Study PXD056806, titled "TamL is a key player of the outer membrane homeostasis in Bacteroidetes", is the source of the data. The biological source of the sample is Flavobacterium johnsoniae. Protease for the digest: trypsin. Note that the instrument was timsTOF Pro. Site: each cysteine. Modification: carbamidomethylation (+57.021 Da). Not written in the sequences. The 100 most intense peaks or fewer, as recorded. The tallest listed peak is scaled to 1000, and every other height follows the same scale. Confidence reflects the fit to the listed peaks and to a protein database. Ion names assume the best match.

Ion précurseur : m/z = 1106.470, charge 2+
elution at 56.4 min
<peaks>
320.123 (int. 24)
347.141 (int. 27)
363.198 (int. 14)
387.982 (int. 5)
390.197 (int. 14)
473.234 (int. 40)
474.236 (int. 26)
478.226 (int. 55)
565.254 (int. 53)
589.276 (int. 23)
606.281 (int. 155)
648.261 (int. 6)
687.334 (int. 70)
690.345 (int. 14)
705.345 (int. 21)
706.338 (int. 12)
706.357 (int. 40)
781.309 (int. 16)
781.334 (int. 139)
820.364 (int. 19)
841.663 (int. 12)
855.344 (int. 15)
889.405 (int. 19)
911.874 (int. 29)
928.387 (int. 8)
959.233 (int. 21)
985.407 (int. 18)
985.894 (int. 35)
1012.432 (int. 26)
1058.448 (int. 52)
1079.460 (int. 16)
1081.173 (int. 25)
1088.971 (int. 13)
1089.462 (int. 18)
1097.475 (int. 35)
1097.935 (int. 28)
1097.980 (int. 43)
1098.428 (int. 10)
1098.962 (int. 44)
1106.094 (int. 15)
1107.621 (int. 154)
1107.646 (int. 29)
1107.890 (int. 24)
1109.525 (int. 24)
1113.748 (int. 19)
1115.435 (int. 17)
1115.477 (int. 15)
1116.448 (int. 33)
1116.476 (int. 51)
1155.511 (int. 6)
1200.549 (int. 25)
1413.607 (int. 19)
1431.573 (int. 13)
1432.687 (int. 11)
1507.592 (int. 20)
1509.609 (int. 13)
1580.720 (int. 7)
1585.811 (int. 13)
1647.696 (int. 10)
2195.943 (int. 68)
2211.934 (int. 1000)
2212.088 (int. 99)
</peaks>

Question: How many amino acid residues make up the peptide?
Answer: 19 residues.

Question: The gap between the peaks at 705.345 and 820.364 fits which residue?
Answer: The peaks are 115.019 apart, matching aspartate (D) with residue mass 115.027.

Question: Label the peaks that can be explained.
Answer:
363.198,y3 +STR
478.226,y4 +D
565.254,y5 +S
781.334,y7 +SE
1058.448,y9 +NY
1115.477,y10 +G
1507.592,y13 +DNY
911.874,y16++ +TDV
985.407,y17++ +F
390.197,b3 +EIF
606.281,b5 +TD
705.345,b6 +V
820.364,b7 +D
1097.475,b9 +NY
1647.696,b14
473.234,b4-H2O
687.334,b6-H2O
1079.460,b9-H2O
1413.607,b12-H2O
1097.935,parent-NH3++
2211.934,parent
474.236,b4-H2O M+1
1098.428,parent-NH3++ M+1

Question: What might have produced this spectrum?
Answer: EIFTDVDNYGNYSESDSTR (99%)

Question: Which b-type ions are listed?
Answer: b3, b5, b6, b7, b9 and b14.